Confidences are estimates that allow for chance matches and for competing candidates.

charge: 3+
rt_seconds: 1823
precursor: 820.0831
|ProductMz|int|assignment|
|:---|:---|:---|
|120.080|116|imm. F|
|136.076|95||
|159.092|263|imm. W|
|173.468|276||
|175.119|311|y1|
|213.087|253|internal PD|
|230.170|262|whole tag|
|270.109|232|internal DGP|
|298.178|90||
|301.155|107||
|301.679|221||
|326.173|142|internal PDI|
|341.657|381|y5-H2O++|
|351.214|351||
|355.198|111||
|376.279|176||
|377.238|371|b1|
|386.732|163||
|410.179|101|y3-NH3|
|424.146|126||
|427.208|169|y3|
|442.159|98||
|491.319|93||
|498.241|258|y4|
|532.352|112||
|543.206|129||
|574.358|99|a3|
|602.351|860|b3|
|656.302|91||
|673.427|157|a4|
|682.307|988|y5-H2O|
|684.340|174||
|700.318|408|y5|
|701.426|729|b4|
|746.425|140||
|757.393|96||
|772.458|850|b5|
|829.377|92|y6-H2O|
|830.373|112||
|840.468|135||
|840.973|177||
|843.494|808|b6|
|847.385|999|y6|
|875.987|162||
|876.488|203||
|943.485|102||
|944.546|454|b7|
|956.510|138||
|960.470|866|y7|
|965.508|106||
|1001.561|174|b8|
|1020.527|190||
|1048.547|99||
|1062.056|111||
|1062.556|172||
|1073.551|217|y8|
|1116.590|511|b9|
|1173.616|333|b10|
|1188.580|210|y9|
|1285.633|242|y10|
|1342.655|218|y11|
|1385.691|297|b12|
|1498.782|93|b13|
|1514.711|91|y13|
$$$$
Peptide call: (+229.16)-FPQVAATGDGPDIIFW(+15.99)AHDR
How sure: high, 90%
Explained intensity: 74%
Bonds covered: 17 of 19
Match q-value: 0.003
Species: Escherichia coli
Precursor neutral mass: 2457.227 Da
Order taken from the database: P2-Q3, H18-D19

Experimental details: The analysed material came from Chlamydomonas reinhardtii. The sample: material: extracellular vesicles from culture medium. Protease used: trypsin. The fragmentation method was HCD, and the measurements were made on Orbitrap Fusion.